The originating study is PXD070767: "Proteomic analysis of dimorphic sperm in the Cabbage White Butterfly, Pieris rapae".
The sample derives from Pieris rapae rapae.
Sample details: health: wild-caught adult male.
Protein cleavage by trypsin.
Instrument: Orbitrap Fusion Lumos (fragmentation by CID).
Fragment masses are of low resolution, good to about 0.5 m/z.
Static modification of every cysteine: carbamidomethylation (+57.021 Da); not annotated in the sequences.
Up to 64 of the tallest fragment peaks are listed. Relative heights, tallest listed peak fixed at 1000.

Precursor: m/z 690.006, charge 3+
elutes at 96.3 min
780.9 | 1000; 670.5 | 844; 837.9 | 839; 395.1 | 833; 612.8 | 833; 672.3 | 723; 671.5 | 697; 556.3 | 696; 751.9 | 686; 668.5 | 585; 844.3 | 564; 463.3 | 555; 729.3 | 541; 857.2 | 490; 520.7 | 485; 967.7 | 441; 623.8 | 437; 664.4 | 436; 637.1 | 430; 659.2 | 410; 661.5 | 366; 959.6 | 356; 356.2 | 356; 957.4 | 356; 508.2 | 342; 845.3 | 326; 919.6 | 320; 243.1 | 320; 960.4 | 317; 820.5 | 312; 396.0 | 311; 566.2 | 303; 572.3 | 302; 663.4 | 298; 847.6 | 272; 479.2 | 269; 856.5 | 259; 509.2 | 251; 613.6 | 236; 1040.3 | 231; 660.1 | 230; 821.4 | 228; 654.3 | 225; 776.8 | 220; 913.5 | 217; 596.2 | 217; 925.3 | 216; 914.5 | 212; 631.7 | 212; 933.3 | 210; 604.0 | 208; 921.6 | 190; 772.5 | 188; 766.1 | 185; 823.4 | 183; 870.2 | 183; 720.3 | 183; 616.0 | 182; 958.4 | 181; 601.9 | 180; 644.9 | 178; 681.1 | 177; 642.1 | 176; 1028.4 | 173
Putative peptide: LELPIYDLADCQEIYGR 99%
Intensity explained: 54%
Bonds covered: 11 of 16
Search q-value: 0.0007
Precursor neutral mass: 2066.996 Da
Fragment ions:
- b2, 243.1
- b3, 356.2
- y3, 395.1
- y3 M+1, 396.0
- y7++, 463.3
- b8++, 479.2
- y4, 508.2
- y8++, 520.7
- y9++, 556.3
- b5, 566.2
- b10++, 572.3
- y10++, 612.8
- y5, 637.1
- y11++, 670.5
- b6, 729.3
- y12++, 751.9
- b13++, 780.9
- b14++, 837.9
- b7, 844.3
- b7 M+1, 845.3
- y14++, 857.2
- y15++, 913.5
- y7, 925.3
- b8, 957.4
- b8 M+1, 958.4
- b9, 1028.4
- y8, 1040.3